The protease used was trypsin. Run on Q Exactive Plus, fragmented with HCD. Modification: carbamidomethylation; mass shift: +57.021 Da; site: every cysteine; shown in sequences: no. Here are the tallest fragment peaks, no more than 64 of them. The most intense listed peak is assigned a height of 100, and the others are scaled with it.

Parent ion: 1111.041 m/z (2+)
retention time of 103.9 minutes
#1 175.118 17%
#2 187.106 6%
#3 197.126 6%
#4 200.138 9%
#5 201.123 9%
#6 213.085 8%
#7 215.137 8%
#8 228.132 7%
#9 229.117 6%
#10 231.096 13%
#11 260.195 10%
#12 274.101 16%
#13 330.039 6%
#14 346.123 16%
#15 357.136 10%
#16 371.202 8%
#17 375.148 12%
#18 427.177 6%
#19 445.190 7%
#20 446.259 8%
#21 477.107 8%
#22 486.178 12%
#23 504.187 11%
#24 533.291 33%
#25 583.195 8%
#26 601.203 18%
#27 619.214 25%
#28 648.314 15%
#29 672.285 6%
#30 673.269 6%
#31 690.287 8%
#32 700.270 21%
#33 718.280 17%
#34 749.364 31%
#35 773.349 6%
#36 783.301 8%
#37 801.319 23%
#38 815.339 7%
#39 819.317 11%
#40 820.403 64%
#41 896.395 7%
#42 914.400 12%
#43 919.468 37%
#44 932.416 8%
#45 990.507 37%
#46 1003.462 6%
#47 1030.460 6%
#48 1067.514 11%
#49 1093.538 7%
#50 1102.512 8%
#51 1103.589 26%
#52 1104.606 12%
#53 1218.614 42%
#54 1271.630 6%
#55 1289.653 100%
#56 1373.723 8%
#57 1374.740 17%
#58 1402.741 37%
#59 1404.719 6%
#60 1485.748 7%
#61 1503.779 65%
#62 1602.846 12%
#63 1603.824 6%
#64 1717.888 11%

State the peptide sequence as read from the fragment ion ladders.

The precursor is at m/z 1111.041, its charge is 2+, and its neutral mass is 2220.067 Da.

y series (read from the C-terminus; start 19.018, water plus a proton):
y2 260.195: +241.177 = possibly K + L/I (order not shown)
y? 446.259: +186.064 = possibly W, or A + D, or E + G (order not shown)
y? 533.291: +87.032 = S
y? 648.314: +115.023 = tentatively D
y? 749.364: +101.050 = T
y? 820.403: +71.039 = A
y? 919.468: +99.065 = V
y? 990.507: +71.039 = A
y? 1103.589: +113.082 = L/I
y? 1218.614: +115.025 = D
y? 1289.653: +71.039 = A
y? 1402.741: +113.088 = L/I
y? 1503.779: +101.038 = T
y? 1602.846: +99.067 = V
y? 1717.888: +115.042 = D
Intact peptide (MH+) less the final y ion: 503.19 = residues left unassigned

b-ion series, N-terminus onward, starting at 1.007 (a proton):
b? 274.101: +273.094 = possibly S + W (order not shown)
b? 375.148: +101.047 = T
b? 504.187: +129.039 = E
b? 619.214: +115.027 = D
b? 718.280: +99.066 = V
b? 932.416: +214.136 = possibly L/I + T (order not shown)
b? 1003.462: +71.046 = A

Combined: {273.094}TEDVTLADLAVAT{115.023}S{186.064}{241.177}. These steps give only the mass of each gap. Leu and Ile weigh the same, so both are written L.

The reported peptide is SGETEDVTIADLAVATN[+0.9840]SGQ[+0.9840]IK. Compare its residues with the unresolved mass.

SGE weighs 273.096, for the gap of 273.094.
N[+0.9840] weighs 115.027, for the gap of 115.023.
GQ[+0.9840] weighs 186.064, for the gap of 186.064.
IK weighs 241.179, for the gap of 241.177.
The peptide's calculated mass is 2220.065 Da.

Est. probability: 99%
Interpreted peaks: 197.126 [internal TI-H2O] | 201.123 [internal VT] | 213.085 [internal ET-H2O] | 215.137 [internal TI] | 229.117 [internal DL] | 231.096 [internal ET] | 260.195 [y(2)+] | 274.101 [b(3)+] | 346.123 [internal TED] | 357.136 [b(4)-H2O+] | 375.148 [b(4)+] | 445.190 [internal TEDV] | 446.259 [y(4)+] | 486.178 [b(5)-H2O+] | 504.187 [b(5)+] | 533.291 [y(5)+] | 601.203 [b(6)-H2O+] | 619.214 [b(6)+] | 648.314 [y(6)+] | 690.287 [a(7)+] | 700.270 [b(7)-H2O+] | 718.280 [b(7)+] | 749.364 [y(7)+] | 801.319 [b(8)-H2O+] | 820.403 [y(8)+] | 914.400 [b(9)-H2O+] | 919.468 [y(9)+] | 932.416 [b(9)+] | 990.507 [y(10)+] | 1003.462 [b(10)+] | 1067.514 [y(21)++] | 1102.512 [p-NH3++] | 1103.589 [y(11)+] | 1218.614 [y(12)+] | 1271.630 [y(13)-H2O+] | 1289.653 [y(13)+] | 1402.741 [y(14)+] | 1503.779 [y(15)+] | 1602.846 [y(16)+] | 1717.888 [y(17)+]